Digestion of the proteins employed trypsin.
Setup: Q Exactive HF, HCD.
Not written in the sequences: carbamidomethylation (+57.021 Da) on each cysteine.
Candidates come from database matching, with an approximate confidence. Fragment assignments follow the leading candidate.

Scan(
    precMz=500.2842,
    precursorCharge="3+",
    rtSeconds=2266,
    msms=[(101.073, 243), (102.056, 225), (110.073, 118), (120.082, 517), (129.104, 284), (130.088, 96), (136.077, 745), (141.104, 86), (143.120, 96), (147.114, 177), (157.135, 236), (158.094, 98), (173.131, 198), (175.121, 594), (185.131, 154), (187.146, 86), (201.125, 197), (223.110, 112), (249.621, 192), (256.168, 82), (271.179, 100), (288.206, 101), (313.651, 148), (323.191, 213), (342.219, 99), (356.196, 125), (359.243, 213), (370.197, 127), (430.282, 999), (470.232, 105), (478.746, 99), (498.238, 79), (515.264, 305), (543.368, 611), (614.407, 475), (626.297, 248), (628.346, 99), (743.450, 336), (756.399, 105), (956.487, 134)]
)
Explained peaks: 101.073 (imm Q) | 102.056 (imm E) | 157.135 (AI-CO internal) | 158.094 (y(1)-NH3) | 175.121 (y(1)) | 185.131 (AI internal) | 249.621 (b(4)-NH3 2+) | 256.168 (AIA internal) | 271.179 (y(2)-NH3) | 288.206 (y(2)) | 342.219 (y(3)-NH3) | 359.243 (y(3)) | 370.197 (b(6)-NH3 2+) | 430.282 (y(4)) | 470.232 (b(8)-NH3 2+) | 478.746 (b(8) 2+) | 498.238 (b(4)-NH3) | 515.264 (b(4)) | 543.368 (y(5)) | 614.407 (y(6)) | 628.346 (b(5)) | 743.450 (y(7)) | 956.487 (b(8))
Best match: KRDDLQEAIAALR (prob. 0.99)
Modified residues: none; Formula: C63H111N21O21; Precursor error: +3.0 ppm; Share of listed intensity explained: 62%; Bonds covered: 9 of 12; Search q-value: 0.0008